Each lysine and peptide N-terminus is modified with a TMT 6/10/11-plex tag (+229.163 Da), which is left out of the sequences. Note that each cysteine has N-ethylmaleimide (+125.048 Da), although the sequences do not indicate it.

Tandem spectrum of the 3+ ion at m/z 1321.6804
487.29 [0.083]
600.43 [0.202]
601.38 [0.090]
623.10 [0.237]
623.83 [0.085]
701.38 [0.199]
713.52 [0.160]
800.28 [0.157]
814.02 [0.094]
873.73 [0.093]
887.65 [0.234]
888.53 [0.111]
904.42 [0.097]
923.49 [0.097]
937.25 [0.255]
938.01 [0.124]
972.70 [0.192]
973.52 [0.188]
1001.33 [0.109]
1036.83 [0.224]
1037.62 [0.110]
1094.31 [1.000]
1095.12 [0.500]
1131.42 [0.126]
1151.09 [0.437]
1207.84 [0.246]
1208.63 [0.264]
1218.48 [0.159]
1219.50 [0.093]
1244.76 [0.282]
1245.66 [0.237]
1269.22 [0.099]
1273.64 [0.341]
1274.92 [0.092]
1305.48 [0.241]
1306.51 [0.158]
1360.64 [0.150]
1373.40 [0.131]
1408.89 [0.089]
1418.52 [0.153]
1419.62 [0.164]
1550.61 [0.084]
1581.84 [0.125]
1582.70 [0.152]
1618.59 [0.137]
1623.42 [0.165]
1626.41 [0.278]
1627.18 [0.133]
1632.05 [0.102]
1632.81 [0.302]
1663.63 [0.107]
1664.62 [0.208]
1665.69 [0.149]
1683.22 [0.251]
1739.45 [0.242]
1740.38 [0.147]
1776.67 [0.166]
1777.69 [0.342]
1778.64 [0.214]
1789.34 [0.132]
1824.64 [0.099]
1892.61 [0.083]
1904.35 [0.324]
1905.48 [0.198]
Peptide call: SAVLISSKPGCFVAGADINMLSSCTTPQEATR (very strong)
Mods: only the fixed ones
Theoretical neutral mass: 3961.9993 Da
Precursor error: +5.1 ppm
Explained intensity: 51%
Cleavages seen: 17 of 31
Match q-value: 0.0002
Organism: Mus musculus
Identified fragments:
ion	m/z
y6	701.38
y9	1131.42
y10	1218.48
y11	1305.48
y12	1418.52
y14	1663.63
y15	1776.67
y26 2+	1582.70
b3	487.29
b4	600.43
b5	713.52
b8	1244.76
b8 2+	623.10
b11 2+	814.02
b13 2+	937.25
b14 2+	972.70
b16 2+	1036.83
b17 2+	1094.31
b18 2+	1151.09
b19 2+	1207.84
b20 2+	1273.64
b22 2+	1373.40
b26 2+	1632.05
b7 or b12 2+	887.65
b4 13C	601.38
y10 13C	1219.50
b8 13C	1245.66
y11 13C	1306.51
y12 13C	1419.62

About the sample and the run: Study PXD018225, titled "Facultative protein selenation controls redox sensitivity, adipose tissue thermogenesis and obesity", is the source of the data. The specimen is from Mus musculus. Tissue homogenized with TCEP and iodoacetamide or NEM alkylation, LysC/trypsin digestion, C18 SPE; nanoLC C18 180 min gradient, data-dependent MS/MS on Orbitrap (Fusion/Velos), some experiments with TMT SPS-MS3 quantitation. Proteolysis: trypsin. Acquisition details: instrument LTQ Orbitrap Velos, fragmentation CID. MS2 resolution: low (0.5 m/z tolerance).